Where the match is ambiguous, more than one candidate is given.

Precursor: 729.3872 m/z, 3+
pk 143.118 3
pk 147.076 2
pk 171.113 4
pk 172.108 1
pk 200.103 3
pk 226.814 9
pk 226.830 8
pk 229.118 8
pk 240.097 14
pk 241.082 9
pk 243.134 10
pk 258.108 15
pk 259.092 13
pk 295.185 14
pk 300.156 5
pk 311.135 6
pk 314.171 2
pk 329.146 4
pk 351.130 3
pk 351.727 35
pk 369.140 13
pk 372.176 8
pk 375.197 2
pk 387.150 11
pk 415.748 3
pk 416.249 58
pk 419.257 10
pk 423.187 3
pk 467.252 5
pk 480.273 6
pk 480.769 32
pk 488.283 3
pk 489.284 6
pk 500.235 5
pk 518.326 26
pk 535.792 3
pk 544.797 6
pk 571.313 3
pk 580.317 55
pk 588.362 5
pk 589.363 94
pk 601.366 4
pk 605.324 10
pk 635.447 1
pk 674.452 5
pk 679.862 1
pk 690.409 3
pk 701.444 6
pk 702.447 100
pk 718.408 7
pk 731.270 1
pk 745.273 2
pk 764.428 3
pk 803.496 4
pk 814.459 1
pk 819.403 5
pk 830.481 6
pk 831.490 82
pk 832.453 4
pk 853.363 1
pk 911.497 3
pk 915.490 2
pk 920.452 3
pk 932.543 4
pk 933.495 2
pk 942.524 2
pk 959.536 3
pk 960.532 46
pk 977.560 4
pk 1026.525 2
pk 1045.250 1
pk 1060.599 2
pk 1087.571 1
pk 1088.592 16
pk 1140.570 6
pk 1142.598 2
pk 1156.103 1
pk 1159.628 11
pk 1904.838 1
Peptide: (tmtpro)-NEGLNTLNDFYLLAER
Certainty: 90%
Competing matches: none close
Theoretical neutral mass: 2185.1340 Da; Explained intensity: 7%; Cleavages seen: 12 of 15; Measured neutral mass: 2185.140 Da; Residues whose order the peaks leave open: E2-G3, A14-R16
Annotated peaks: 419.26 [b1] | 605.32 [b3] | 718.41 [b4] | 1140.57 [y9] | 832.45 [b5] | 601.37 [y5] | 911.50 [y7] | 764.43 [y6] | 690.41 [a4] | 488.28 [y4] | 375.20 [y3] | 1026.53 [y8] | 915.49 [b6-H2O] | 933.50 [b6]

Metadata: The digesting enzyme was trypsin. Acquisition instrument: Orbitrap Fusion Lumos.